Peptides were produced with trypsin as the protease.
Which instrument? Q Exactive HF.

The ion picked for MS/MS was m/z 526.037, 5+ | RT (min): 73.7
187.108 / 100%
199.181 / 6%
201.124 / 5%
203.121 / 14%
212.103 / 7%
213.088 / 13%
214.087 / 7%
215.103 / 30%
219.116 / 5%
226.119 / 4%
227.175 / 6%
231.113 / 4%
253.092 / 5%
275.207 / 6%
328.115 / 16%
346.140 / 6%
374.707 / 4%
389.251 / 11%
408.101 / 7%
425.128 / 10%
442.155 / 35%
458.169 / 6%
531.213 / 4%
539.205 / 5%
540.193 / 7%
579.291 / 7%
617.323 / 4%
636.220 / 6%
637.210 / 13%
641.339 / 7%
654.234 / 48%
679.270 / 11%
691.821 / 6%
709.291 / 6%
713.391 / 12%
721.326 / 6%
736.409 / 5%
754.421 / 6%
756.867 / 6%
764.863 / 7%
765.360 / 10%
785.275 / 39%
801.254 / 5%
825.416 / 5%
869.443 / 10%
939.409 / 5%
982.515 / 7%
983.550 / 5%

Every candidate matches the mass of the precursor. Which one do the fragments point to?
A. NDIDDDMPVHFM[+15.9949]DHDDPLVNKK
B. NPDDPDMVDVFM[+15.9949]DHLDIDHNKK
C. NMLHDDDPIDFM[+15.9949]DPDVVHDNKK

(B)
Counting the matched b and y ions gives 2 for A, 12 for B and 3 for C.

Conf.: 95%
Peaks accounted for:
mz,ion
212.103,b2
275.207,y2
328.115,PDD internal
346.140,DMV internal
389.251,y3
425.128,b4-17
442.155,b4
539.205,b5
540.193,PDDPD internal
636.220,b6-18
637.210,b6-17
641.339,y5
654.234,b6
736.409,y6-18
754.421,y6
764.863,y12^2
765.360,y12^2 M+1
785.275,b7
869.443,y7
982.515,y8